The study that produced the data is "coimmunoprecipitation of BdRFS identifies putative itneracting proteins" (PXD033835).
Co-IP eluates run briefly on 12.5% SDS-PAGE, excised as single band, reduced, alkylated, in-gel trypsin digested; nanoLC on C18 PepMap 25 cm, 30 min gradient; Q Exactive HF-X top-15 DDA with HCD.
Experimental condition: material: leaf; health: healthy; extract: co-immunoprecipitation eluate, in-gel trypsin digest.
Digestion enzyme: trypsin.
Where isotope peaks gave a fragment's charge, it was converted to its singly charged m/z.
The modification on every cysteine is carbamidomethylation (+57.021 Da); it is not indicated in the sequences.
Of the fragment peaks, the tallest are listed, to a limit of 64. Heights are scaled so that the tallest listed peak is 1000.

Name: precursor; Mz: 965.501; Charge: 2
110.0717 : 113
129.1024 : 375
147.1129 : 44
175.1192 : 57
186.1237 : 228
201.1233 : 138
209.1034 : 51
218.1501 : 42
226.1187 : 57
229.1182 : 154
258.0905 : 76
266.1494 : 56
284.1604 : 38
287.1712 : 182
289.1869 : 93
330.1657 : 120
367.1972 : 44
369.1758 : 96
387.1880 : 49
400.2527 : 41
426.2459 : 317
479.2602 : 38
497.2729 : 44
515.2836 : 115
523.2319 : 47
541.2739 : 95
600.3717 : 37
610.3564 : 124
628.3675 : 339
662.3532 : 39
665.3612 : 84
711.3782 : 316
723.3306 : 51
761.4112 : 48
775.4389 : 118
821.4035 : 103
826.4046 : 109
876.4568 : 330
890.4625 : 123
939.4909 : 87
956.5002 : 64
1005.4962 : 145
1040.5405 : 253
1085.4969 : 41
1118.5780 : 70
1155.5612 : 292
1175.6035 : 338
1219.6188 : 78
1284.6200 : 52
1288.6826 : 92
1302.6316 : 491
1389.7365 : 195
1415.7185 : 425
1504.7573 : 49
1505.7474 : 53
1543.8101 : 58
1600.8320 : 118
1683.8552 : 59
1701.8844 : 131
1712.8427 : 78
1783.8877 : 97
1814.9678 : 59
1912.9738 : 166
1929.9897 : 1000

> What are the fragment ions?
147.11 is y1 +K | 218.15 is y2 +A | 289.19 is y3 +A | 426.25 is y4 +H | 541.27 is y5 +D | 711.38 is y7 +GL | 826.40 is y8 +D | 939.49 is y9 +L | 1040.54 is y10 +T | 1155.56 is y11 +D | 1302.63 is y12 +F | 1415.72 is y13 +L | 1543.81 is y14 +K | 1600.83 is y15 +G | 1701.88 is y16 +T | 1814.97 is y17 +L | 229.12 is b2 +DL | 330.17 is b3 +T | 387.19 is b4 +G | 515.28 is b5 +K | 628.37 is b6 +L | 775.44 is b7 +F | 890.46 is b8 +D | 1219.62 is b11 +TLD | 1389.74 is b13 +GL | 1504.76 is b14 +D | 821.40 is b15++ +H | 1712.84 is b16 +A | 1783.89 is b17 +A | 129.10 is y1-H2O | 1284.62 is y12-H2O | 369.18 is b4-H2O | 497.27 is b5-H2O | 610.36 is b6-H2O | 201.12 is a2 | 600.37 is a6 | 956.50 is precursor-H2O++ | 1929.99 is precursor | 186.12 is int(GK) | 209.10 is int(HA) | 287.17 is int(TGK) | 400.25 is int(LTGK) | 110.07 is imm H

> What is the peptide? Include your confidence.
* DLTGKLFDTLDGLDHAAK (confidence 0.99)

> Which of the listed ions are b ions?
b2, b3, b4, b5, b6, b7, b8, b11, b13, b14, b15, b16 and b17.

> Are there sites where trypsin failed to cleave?
1 skipped, after K5.

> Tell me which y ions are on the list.
y1, y2, y3, y4, y5, y7, y8, y9, y10, y11, y12, y13, y14, y15, y16 and y17.

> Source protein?
Oxygen-evolving enhancer protein 3, chloroplastic (BRADI_1g25430v3, A0A2K2DL07), residues 227 to 244.